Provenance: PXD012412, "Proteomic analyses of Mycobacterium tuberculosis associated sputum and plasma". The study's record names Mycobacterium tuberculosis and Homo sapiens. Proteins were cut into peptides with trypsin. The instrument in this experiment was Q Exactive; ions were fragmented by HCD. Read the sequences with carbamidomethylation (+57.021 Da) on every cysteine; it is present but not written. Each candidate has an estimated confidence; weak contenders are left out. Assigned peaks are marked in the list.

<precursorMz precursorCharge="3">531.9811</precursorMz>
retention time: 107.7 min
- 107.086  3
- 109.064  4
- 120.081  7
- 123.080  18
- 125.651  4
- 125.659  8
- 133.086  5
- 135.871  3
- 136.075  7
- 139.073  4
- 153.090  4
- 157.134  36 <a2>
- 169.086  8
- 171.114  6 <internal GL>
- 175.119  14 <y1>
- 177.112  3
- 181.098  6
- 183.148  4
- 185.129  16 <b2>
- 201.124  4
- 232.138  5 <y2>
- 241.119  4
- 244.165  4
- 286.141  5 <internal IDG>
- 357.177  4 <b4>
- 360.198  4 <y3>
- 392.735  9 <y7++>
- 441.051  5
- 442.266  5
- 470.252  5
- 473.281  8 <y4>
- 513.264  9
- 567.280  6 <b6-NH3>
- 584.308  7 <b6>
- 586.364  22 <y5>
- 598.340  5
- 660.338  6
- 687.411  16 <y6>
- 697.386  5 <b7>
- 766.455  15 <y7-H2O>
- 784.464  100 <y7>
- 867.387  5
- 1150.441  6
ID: AIDGLNLLPTLLQGR (almost certain, 99%)
Calculated monoisotopic mass: 1592.9250 Da
Bond coverage: 11 of 14
Organism: Homo sapiens
Residues whose order the peaks leave open: A1-I2, D3-G4, L5-N6